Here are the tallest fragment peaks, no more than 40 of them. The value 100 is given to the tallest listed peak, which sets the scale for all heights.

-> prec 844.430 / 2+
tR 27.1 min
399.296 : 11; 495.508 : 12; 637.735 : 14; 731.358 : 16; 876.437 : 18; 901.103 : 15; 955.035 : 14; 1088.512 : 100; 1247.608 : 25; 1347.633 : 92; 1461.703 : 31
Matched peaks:
| m/z | ion |
|---|---|
| 876.437 | y8 |
| 1088.512 | y10 +PD |
| 1347.633 | y13 +TSA |
Shortlist: {"NILTSAPDGNREAAMK": 0.60}
Observed mass: 1686.845 Da

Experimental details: The sample analysed here came from Arabidopsis thaliana. Sample details: strain: Col-0; time: 2.5 weeks growth; medium: soil, 16 hour photoperiod. Protein digestion was performed with trypsin. Acquisition instrument: Q Exactive.